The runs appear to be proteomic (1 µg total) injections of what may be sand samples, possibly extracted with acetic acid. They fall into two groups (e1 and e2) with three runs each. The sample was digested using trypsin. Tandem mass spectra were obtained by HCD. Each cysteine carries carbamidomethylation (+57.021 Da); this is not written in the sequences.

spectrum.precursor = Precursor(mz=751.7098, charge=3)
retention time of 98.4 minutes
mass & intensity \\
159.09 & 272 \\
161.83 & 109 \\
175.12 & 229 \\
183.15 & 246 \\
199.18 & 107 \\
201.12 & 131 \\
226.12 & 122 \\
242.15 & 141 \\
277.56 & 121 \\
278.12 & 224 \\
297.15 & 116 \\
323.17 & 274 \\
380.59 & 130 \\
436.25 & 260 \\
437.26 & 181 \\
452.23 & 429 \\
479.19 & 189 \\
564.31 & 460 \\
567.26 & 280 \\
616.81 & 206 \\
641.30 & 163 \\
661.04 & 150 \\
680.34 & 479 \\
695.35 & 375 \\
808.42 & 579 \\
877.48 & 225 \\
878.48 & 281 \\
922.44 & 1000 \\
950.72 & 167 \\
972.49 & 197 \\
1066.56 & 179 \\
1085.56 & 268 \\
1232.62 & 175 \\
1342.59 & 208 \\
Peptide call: PGPALQMIYNFVNQLDYNR - firm
Mods: none
Calculated mass: 2252.1048 Da
Intensity explained: 54%
Bond coverage: 11 of 18
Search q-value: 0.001
Fragment matches: 175.12 y1 | 452.23 y3 | 567.26 y4 | 680.34 y5 | 922.44 y7 | 323.17 b4 | 436.25 b5 | 564.31 b6 | 695.35 b7 | 1085.56 b10 | 1232.62 b11 | 226.12 GPA internal | 242.15 LQ internal | 278.12 YN internal